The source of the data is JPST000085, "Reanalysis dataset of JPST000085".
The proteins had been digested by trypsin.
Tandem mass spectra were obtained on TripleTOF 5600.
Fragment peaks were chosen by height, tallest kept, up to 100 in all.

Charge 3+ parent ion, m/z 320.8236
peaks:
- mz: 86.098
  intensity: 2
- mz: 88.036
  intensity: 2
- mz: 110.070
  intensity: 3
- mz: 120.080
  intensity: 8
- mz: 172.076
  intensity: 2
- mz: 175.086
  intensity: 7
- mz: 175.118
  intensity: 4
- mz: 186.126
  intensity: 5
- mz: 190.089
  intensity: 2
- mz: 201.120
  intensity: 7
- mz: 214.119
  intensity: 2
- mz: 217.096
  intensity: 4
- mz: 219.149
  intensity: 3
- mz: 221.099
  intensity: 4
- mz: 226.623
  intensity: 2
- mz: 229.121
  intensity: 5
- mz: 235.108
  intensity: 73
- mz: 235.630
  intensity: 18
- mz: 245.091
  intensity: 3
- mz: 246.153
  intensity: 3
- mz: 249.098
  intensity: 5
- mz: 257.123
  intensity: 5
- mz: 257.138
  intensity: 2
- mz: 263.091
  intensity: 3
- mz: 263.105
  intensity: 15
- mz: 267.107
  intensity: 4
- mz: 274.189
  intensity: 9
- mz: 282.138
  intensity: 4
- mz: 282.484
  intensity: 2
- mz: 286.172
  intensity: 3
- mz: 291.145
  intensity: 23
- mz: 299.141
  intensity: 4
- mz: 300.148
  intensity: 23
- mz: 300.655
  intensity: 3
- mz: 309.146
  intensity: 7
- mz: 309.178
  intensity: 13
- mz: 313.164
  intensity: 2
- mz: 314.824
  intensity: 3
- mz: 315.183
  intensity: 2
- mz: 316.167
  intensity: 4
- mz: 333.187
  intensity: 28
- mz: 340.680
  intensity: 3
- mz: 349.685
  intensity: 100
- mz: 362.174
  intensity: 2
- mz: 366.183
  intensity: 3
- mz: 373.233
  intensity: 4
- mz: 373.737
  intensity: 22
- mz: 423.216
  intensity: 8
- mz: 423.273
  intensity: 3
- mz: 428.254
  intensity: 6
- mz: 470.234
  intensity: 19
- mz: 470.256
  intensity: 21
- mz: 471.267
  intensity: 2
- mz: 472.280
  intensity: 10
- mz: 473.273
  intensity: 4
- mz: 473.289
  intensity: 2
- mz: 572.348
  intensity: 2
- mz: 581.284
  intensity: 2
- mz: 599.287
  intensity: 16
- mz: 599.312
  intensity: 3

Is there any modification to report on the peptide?
The answer is no.

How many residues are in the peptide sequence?
The peptide is 8 residues long.

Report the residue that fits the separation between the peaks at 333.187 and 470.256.
Taking the difference yields 137.069, in agreement with histidine (H), residue mass 137.059.

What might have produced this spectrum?
DFVEHSAR 99%

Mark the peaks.
  110.07 Imm-H
  120.08 Imm-F
  175.12 y1
  226.62 y4-18^2
  235.11 a2
  235.63 y4^2
  245.09 b2-18
  246.15 y2
  249.10 int(EH-18)
  263.11 b2
  267.11 int(EH)
  291.15 y5-18^2
  300.15 y5^2
  314.82 p-18^3
  315.18 y3-18
  316.17 y3-17
  333.19 y3
  340.68 y6-18^2
  349.69 y6^2
  362.17 b3
  423.22 y7^2
  470.26 y4
  581.28 y5-18
  599.29 y5